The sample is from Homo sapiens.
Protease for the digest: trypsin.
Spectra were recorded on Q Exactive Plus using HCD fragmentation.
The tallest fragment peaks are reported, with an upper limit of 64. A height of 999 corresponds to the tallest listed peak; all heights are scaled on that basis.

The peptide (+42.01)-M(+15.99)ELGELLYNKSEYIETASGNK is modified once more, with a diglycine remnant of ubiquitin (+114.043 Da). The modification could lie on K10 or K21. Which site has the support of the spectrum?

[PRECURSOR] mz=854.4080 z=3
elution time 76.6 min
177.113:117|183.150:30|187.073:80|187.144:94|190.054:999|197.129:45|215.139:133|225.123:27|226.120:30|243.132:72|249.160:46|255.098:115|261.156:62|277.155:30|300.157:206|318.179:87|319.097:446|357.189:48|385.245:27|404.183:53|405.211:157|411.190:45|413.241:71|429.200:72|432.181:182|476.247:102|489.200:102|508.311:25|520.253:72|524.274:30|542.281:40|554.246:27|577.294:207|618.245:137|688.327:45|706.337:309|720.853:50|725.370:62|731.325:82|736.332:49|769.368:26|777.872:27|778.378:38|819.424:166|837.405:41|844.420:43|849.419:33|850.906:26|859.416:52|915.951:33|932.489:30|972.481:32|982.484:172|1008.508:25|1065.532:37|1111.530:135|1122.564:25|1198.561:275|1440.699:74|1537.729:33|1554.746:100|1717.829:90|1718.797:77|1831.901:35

Judged by y6 at 577.294, y7 at 706.337 and y11 at 1198.561, the fit is to K10 and not to K21. Site = K10; peptide = (+42.01)-M(+15.99)ELGELLYNK(+114.04)SEYIETASGNK.

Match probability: 99%
Ion assignments: 261.16: y2, 318.18: y3, 405.21: y4, 476.25: y5, 577.29: y6, 706.34: y7, 819.42: y8, 982.48: y9, 1111.53: y10, 1198.56: y11, 1440.70: y12, 720.85: y12 2+, 1554.75: y13, 777.87: y13 2+, 859.42: y14 2+, 915.95: y15 2+, 972.48: y16 2+, 1065.53: y18 2+, 190.05: b1, 319.10: b2, 432.18: b3, 489.20: b4, 618.25: b5, 731.33: b6, 844.42: b7, 688.33: y7-H2O, 1537.73: y13-NH3, 769.37: y13-NH3 2+, 255.10: b2-CH4SO, 554.25: b5-CH4SO, 404.18: a3, 187.07: internal-GE, 215.14: internal-EL-CO, 225.12: internal-EL-H2O, 243.13: internal-EL, 249.16: internal-LY-CO, 277.16: internal-LY, 300.16: internal-ELG, 357.19: internal-NK(+114.04), 413.24: internal-LGEL, 429.20: internal-ELGE, 520.25: internal-YNK(+114.04), 778.38: y13 2+ isotope